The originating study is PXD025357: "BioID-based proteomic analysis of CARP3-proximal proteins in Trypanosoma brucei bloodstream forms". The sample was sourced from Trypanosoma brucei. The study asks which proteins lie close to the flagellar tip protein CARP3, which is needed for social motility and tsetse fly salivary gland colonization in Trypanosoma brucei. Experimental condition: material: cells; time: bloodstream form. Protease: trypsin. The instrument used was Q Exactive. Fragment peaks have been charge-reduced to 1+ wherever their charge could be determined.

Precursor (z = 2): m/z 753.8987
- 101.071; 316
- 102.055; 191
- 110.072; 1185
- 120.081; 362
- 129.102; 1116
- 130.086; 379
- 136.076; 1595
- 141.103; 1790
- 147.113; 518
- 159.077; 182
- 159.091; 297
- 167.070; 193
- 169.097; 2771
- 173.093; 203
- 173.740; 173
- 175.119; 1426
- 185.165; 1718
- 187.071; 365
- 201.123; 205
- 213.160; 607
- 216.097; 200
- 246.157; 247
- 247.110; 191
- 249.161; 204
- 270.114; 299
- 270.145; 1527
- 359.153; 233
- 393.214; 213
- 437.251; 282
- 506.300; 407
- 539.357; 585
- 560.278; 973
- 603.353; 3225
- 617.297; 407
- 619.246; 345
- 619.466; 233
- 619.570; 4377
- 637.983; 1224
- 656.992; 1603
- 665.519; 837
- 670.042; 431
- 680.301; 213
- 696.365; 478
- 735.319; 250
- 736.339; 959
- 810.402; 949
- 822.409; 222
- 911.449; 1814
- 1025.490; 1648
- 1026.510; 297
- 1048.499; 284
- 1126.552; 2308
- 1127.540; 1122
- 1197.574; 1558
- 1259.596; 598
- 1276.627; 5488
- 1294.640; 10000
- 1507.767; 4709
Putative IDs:
* VLPATNTNSTAVYR: 0.99
Chemical formula: C65H107N19O22
Matched intensity: 55%
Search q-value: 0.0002
From protein: Cleavage and polyadenylation specificity factor subunit 5 (Tb07.27M11.990, Q57WN8)
Taxon: Trypanosoma brucei
Observed mass: 1505.783 Da
Order taken from the database: V1-L2, S9-A11, V12-Y13
Peak identities: 1294.640: y12 | 1276.627: y12-H2O | 169.097: int(PA) | 1126.552: y10 | 911.449: y8 | 141.103: int(PA-CO) | 185.165: a2 | 1025.490: y9 | 136.076: immonium Y | 1197.574: y11 | 270.145: int(PAT) | 175.119: y1 | 810.402: y7 | 213.160: b2 | 696.365: y6 | 437.251: y3 | 173.093: int(AT) | 216.097: int(TN)